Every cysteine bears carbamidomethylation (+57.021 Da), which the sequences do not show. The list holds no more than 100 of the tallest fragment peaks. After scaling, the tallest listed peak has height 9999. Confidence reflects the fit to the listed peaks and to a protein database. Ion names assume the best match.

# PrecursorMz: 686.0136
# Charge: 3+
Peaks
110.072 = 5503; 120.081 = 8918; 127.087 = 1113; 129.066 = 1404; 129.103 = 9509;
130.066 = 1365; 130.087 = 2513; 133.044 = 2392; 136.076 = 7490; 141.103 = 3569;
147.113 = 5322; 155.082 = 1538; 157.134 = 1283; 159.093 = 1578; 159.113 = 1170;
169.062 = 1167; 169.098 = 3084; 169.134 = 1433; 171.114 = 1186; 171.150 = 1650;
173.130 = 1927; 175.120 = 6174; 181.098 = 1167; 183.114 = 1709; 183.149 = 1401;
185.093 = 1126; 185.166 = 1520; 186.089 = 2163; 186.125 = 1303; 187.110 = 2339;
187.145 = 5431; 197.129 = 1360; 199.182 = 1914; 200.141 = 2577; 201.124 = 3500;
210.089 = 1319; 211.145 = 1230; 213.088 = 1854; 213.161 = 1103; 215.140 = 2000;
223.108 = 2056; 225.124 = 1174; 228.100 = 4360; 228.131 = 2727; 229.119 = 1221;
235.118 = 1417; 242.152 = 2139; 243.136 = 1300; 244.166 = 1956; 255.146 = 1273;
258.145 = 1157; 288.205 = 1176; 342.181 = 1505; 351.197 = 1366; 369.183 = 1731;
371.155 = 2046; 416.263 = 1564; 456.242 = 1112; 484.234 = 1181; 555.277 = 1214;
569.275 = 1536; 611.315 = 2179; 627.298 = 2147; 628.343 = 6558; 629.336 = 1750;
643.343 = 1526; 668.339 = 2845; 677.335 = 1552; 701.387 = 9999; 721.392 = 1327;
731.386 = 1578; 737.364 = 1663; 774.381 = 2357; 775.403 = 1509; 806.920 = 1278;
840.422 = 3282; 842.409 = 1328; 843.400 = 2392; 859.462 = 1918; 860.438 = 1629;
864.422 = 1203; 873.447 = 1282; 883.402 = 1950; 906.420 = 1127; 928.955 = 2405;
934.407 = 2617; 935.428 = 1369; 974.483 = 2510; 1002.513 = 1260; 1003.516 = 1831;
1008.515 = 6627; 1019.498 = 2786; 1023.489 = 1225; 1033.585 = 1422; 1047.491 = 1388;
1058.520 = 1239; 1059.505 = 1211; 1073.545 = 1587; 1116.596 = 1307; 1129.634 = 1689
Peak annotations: 147.113: y1; 701.387: y7; 351.197: y7^2; 859.462: y9; 974.483: y10; 1073.545: y11; 228.100: b2; 569.275: b6; 668.339: b7; 129.103: y1-18; 130.087: y1-17; 200.141: y2-18; 201.124: y2-17; 210.089: b2-18; 737.364: b8-18
Best match: [Acetyl]-GQVGGQVSVEVDSAPGTDLAK
Est. probability: 35%
Neutral mass: 2055.019 Da

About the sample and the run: Sample source (organism): Homo sapiens. For digestion, trypsin was used. Instrument of acquisition: Q Exactive HF.